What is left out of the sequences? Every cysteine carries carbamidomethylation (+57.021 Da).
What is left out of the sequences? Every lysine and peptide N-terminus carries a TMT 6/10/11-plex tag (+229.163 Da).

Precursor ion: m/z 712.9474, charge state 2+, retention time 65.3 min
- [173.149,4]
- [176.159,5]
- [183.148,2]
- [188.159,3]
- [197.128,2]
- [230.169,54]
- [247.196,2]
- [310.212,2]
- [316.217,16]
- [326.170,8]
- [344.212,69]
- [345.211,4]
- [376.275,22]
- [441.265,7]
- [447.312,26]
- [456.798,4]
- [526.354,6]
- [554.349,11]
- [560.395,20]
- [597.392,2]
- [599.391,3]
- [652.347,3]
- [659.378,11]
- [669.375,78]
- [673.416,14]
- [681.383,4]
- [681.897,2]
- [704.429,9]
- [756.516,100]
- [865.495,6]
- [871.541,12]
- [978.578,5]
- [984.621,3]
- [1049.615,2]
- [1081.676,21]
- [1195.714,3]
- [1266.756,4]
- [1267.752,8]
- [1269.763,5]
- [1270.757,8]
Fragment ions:
* 197.128 = int(PV)
* 230.169 = cleaved tag
* 310.212 = int(PVL)
* 316.217 = a1
* 326.170 = int(PLD)
* 344.212 = b1
* 376.275 = y1
* 441.265 = b2
* 447.312 = y2
* 526.354 = a3
* 554.349 = b3
* 560.395 = y3
* 652.347 = b4-NH3
* 669.375 = b4
* 704.429 = p-NH3 2+
* 756.516 = y5
* 865.495 = b6
* 871.541 = y6
* 978.578 = b7
* 984.621 = y7
* 1049.615 = b8
* 1081.676 = y8
Best candidate: NPLDPVLAK (99%)
Theoretical neutral mass: 1423.8804 Da; Cleavages seen: 7 of 8; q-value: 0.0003; Measured neutral mass: 1423.880 Da; Peptide ends: one end was not made by the enzyme; Stretches of unproven order: P5-V6

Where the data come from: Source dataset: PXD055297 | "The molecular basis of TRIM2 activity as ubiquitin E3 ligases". Species listed for the study: Homo sapiens and Mus musculus. The sample: method: TMT isobaric labelling, high pH reversed-phase fractionation, nanoLC-MS/MS DDA; fraction: fraction 3. The protease used was trypsin. Fragmented using HCD.